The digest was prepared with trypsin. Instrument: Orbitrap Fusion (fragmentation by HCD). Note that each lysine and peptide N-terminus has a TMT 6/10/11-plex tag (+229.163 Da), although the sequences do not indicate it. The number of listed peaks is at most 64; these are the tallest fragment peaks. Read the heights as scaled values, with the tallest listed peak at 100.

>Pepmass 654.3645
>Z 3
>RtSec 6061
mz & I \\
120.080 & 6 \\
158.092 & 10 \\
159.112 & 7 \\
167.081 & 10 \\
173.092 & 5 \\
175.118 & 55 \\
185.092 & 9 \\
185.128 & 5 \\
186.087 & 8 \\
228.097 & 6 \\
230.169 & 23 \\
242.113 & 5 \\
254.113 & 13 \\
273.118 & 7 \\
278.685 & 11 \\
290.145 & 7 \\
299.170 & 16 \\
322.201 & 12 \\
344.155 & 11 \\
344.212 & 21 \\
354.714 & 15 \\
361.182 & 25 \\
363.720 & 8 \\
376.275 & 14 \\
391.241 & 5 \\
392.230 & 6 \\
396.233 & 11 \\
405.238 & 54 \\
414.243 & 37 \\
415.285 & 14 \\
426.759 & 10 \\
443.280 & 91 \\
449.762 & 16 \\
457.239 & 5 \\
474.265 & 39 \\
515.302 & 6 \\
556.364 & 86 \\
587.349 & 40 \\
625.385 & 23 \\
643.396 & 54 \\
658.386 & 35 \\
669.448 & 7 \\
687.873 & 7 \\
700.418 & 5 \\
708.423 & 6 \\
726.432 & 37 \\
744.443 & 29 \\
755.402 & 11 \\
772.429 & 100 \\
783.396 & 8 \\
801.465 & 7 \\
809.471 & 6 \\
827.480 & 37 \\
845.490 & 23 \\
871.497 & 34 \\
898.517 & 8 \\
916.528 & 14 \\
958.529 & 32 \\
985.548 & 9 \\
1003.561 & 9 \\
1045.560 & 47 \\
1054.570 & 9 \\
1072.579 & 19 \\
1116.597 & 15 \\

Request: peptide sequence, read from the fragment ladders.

The 3+ precursor at m/z 654.3645 corresponds to a neutral mass of 1960.072 Da.

y ladder as read from the C-terminus, with water plus a proton (19.018) as the base:
y1 175.118: +156.100 = R
y2 290.145: +115.027 = D
y3 361.182: +71.037 = A
y4 474.265: +113.083 = L/I
y5 587.349: +113.084 = L/I
y6 658.386: +71.037 = A
y7 772.429: +114.043 = N
y8 871.497: +99.068 = V
y9 958.529: +87.032 = S
y10 1045.560: +87.031 = S
y11 1116.597: +71.037 = A
What is left from the last y ion to MH+: 844.48 = an unresolved gap

b series read N-terminus first; origin at a proton (1.007):
b1 344.212: +343.205 = N with the terminal +229.16
b2 443.280: +99.068 = V
b3 556.364: +113.084 = L/I
b4 643.396: +87.032 = S
b5 744.443: +101.047 = T
b6 845.490: +101.047 = T
b7 916.528: +71.038 = A
b8 1003.561: +87.033 = S

Peptide match NVLSTTASSVNALIADR; calc. mass 1960.079 Da. The steps do not tell L from I, so the letters chosen there are not shown by the ladders.

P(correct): 0.99
Identified fragments: y1 (175.12), y2 (290.15), y3 (361.18), y4 (474.27), y5 (587.35), y6 (658.39), y7 (772.43), y8 (871.50), y9 (958.53), y10 (1045.56), y11 (1116.60), b1 (344.21), b2 (443.28), b3 (556.36), b4 (643.40), b5 (744.44), b6 (845.49), b7 (916.53), b8 (1003.56), y1-NH3 (158.09), y2-NH3 (273.12), y3-NH3 (344.16), y4-NH3 (457.24), y7-NH3 (755.40), b4-H2O (625.39), b5-H2O (726.43), b6-H2O (827.48), b7-H2O (898.52), b8-H2O (985.55), b9-H2O (1072.58), a2 (415.29), TA internal (173.09), AL internal (185.13), NA internal (186.09), NAL internal (299.17), cleaved tag (230.17)